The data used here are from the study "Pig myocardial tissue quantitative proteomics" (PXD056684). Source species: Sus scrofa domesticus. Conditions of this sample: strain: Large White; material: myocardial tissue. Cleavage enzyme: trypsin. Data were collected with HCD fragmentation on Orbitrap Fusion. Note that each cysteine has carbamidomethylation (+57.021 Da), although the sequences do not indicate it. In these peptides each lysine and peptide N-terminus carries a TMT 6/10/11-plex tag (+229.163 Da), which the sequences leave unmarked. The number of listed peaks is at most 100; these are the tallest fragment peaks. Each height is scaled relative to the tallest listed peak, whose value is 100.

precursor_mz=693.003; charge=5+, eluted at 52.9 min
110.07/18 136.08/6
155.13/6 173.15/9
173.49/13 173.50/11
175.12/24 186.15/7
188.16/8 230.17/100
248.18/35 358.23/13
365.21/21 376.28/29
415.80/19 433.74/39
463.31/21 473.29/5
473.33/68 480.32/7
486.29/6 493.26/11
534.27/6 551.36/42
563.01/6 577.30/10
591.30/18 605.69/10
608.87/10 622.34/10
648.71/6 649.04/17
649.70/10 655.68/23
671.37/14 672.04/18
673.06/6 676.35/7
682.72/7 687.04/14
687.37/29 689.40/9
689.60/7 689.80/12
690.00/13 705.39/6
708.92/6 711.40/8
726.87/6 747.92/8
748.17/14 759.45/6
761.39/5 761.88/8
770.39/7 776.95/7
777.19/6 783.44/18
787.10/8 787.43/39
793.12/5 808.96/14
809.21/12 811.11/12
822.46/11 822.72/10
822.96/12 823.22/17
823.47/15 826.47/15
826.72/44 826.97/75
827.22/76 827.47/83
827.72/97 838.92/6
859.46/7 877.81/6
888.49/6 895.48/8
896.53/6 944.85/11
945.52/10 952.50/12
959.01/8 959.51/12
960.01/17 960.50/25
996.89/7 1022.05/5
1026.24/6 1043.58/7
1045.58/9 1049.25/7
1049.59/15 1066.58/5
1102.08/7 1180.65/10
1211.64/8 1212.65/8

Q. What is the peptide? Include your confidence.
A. QQIKENKEEETSIDAAEKPK
Posterior probability: 0.99

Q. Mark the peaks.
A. 376.28 -> y(1), 473.33 -> y(2), 415.80 -> y(3)^2, 480.32 -> y(4)^2, 551.36 -> y(6)^2, 608.87 -> y(7)^2, 708.92 -> y(9)^2, 759.45 -> y(10)^2, 888.49 -> y(12)^2, 358.23 -> b(1), 486.29 -> b(2), 605.69 -> b(9)^3, 648.71 -> b(10)^3, 711.40 -> b(12)^3, 1180.65 -> b(14)^2, 787.43 -> b(14)^3, 811.11 -> b(15)^3, 877.81 -> b(17)^3, 996.89 -> b(18)^3, 689.40 -> precursor-H2O^5, 689.60 -> precursor-NH3^5, 230.17 -> cleaved tag, 689.80 -> precursor-NH3^5 M+1, 690.00 -> precursor-NH3^5 M+2

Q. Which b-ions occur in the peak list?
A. b1, b2, b9, b10, b12, b14, b15, b17 and b18.

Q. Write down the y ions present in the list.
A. y1, y2, y3, y4, y6, y7, y9, y10 and y12.

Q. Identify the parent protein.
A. Monocarboxylate transporter 1 (SMCT1, B2CZF5), residues 457 to 476 (shared; other genes: 3).